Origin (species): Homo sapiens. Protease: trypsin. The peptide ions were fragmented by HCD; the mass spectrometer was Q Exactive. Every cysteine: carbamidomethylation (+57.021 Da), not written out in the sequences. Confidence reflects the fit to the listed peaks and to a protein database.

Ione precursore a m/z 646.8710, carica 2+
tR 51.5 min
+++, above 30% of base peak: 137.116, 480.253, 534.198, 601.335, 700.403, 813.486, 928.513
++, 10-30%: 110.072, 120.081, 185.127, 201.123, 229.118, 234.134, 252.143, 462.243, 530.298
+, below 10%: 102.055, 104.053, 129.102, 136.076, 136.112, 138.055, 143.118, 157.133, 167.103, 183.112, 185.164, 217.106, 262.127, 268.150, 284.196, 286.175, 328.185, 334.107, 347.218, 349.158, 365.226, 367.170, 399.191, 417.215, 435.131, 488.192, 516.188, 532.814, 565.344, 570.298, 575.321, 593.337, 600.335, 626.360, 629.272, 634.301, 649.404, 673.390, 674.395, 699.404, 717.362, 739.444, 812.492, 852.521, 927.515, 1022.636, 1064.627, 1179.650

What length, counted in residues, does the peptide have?
Residue count: 11.

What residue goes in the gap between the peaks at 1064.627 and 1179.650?
The gap amounts to 115.023; the matching residue is aspartate (D) at residue mass 115.027.

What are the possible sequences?
LDK[Label:13C(6)15N(2)]DIVALMTR[Label:13C(6)15N(4)] - 0.99

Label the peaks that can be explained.
ion	m/z
y1	185.127
y2	286.175
y3	417.215
y4	530.298
y5	601.335
y6	700.403
y7	813.486
y8	928.513
y9	1064.627
y9²⁺	532.814
y10	1179.650
b2	229.118
b3	365.226
b4	480.253
b5	593.337
b3-H2O	347.218
b4-H2O	462.243
b5-H2O	575.321
b6-H2O	674.395
a2	201.123
a5	565.344
int(DK[Label:13C(6)15N(2)])	252.143
int(IVA)	284.196
int(DIV)	328.185
int(DK[Label:13C(6)15N(2)]D)	367.170
imm M	104.053